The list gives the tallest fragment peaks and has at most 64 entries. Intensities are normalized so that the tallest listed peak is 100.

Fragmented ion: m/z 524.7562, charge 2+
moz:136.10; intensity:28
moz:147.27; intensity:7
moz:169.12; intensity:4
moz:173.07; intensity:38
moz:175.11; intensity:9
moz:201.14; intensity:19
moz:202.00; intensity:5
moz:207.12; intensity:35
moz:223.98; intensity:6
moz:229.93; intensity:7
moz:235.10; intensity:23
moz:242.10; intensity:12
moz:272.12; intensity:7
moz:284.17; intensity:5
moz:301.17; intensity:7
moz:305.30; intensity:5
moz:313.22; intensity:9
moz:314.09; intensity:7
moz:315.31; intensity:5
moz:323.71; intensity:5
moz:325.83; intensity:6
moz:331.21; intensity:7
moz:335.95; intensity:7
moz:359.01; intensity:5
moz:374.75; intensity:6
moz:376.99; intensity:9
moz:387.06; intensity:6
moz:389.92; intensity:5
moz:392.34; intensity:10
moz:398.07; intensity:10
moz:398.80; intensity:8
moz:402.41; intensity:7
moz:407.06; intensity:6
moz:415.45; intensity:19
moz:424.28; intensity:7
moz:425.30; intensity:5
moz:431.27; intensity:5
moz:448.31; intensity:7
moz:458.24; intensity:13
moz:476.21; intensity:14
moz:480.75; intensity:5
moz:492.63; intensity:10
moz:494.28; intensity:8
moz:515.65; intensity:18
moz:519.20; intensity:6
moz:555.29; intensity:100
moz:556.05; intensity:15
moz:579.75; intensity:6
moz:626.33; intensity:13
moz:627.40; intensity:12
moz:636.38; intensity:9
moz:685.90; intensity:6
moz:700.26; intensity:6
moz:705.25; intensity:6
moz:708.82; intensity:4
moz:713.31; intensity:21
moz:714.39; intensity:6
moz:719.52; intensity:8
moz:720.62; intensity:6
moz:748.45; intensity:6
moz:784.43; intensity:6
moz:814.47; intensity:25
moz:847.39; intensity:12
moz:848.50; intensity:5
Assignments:
- y1+ +R, 175.11
- y4+ +GPE, 458.24
- y5+ +P, 555.29
- y6+ +A, 626.33
- y7+ +S, 713.31
- y8+ +T, 814.47
- b2+ +AY, 235.10
- b5+ +TSA, 494.28
- y8-H2O++, 398.80
- b5-H2O+, 476.21
- a2+, 207.12
- precursor-H2O++, 515.65
- imm. Y, 136.10
- y7+ M+1, 714.39
Best match: AYTSAPGPER (confidence 99%)
Monoisotopic mass: 1047.4985 Da
Explained intensity: 44%
Backbone bonds with an ion: 6 of 9
Order not fixed by the main ion series: A1-Y2, G7-E9

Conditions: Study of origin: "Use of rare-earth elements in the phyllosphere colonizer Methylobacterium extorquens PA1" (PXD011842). Taxonomy: Methylorubrum extorquens PA1. The peptides come from proteins digested with trypsin. The fragmentation method was HCD, and the measurements were made on Orbitrap Fusion. Fragment tolerance: 0.5 m/z.